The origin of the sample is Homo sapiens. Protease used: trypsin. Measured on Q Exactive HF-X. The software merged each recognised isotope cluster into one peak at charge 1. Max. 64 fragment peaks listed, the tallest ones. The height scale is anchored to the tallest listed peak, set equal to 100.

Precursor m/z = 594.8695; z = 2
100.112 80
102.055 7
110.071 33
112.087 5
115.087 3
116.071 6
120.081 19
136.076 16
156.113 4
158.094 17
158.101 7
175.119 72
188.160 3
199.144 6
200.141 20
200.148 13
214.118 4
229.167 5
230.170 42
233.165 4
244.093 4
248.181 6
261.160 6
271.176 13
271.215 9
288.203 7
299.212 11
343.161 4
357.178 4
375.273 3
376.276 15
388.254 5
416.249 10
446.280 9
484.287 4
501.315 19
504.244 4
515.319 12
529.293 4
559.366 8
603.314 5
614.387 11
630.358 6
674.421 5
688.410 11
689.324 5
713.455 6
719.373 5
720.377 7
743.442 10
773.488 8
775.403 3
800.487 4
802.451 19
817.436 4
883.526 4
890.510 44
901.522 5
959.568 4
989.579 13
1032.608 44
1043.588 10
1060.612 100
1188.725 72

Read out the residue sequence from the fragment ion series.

For precursor m/z 594.8695 and charge 2+: neutral mass 1187.724 Da.

y ions, from the C-terminus, starting at water plus a proton (19.018):
y1 175.119: +156.101 = R
y2 288.203: +113.084 = L/I
y(n) 674.421: +386.218 = a gap, not read here
y(n) 773.488: +99.067 = V
MH+ - last y ion: 415.24 = W with the terminal +229.16

b series, N-terminal residue first, counted from a proton (1.007):
b1 416.249: +415.242 = W with the terminal +229.16
b2 515.319: +99.070 = V
b3 614.387: +99.068 = V
b4 713.455: +99.068 = V
b5 800.487: +87.032 = S
Gap from the last b ion to MH+ - H2O: 370.23 = a gap, not read here

Across the two ladders, b 800.487 to the complement of y 288.203: 101.05 = T

Match = (tmt)-WVVVSTLR, mass (calc.) = 1187.723 Da. The ladders do not distinguish L from I.

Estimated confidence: secure
Fragment assignments:
* 175.12 = y1
* 288.20 = y2
* 674.42 = y6
* 773.49 = y7
* 416.25 = b1
* 515.32 = b2
* 614.39 = b3
* 713.46 = b4
* 800.49 = b5
* 158.09 = y1-NH3
* 271.18 = y2-NH3
* 883.53 = b6-H2O
* 388.25 = a1
* 1188.73 = parent
* 112.09 = imm R-NH3
* 230.17 = intact tag